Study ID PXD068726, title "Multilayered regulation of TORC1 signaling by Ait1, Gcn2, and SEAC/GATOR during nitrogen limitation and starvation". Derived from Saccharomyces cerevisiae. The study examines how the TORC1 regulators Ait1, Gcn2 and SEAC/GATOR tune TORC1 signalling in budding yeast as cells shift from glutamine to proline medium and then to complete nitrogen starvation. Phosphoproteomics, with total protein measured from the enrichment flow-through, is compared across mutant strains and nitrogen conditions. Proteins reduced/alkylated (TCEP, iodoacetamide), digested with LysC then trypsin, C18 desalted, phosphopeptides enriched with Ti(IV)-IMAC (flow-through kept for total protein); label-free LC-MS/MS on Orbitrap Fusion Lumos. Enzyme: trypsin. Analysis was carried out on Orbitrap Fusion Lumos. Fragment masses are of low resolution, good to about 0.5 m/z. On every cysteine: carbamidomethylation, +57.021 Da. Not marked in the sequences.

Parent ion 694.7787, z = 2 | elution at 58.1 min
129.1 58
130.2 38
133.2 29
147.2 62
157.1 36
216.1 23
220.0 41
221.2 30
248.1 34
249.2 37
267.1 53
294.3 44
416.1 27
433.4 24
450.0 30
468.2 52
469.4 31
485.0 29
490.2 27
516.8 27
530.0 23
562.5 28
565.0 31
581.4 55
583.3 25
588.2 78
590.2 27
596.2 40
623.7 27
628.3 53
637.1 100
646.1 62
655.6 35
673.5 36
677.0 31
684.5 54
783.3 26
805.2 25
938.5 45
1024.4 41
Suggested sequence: EHS(ph)GDVTDSSFK [confident]
Mods: phosphorylation on S3
Monoisotopic mass: 1387.5293 Da
Precursor error: +9.7 ppm
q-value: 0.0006
Protein: DNA damage response protein kinase DUN1 (DUN1, P39009)
Position in protein: 8-19
Protein's organism: Saccharomyces cerevisiae
Precursor neutral mass: 1387.543 Da
Stretches of unproven order: E1-H2, S3-G4
Assignments: y1 +K (147.2), y2 +F (294.3), y4 +SS (468.2), y5 +D (583.3), y6 +T (684.5), y7 +V (783.3), y8++ +D (450.0), b2 +EH (267.1), y1-H2O (129.1), y11-H3PO4++ (581.4), b2-H2O (249.2), b3-H2O (416.1), b5-H2O (588.2), precursor-H3PO4++ (646.1)